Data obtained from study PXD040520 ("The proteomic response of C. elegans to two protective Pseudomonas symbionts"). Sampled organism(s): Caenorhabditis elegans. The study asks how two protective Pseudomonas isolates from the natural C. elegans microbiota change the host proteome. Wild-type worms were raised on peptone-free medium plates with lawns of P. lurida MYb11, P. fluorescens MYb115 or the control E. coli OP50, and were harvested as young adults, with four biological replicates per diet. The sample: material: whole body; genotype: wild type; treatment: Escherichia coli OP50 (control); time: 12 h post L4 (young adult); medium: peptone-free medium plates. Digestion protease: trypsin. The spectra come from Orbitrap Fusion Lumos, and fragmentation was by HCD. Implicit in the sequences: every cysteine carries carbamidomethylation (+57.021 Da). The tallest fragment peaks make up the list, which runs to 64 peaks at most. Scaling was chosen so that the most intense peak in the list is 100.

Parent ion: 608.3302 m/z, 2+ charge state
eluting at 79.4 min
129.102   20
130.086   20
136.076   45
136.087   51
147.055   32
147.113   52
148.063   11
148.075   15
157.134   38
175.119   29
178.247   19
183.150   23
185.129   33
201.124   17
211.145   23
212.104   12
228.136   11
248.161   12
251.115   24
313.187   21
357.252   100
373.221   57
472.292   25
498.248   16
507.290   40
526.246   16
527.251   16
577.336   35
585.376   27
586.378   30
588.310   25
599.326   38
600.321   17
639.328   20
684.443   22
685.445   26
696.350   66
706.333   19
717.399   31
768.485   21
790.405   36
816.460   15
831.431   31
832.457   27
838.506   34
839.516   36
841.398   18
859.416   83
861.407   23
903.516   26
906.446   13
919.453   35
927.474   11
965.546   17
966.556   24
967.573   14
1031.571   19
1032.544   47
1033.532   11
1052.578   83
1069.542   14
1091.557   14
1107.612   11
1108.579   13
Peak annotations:
129.10: y1-H2O
130.09: y1-NH3
136.08: Y immonium
136.09: a1
147.11: y1
251.12: b2
357.25: y3
498.25: a4
526.25: b4
577.34: y5
599.33: precursor-H2O²⁺
639.33: b5
696.35: b6
841.40: b7-H2O
859.42: b7
965.55: y8
1052.58: y9
1069.54: b9
Suggested sequence: (+26.02)-HSQFIGYPIK
Estimated probability: 0.30
Measured neutral mass: 1214.646 Da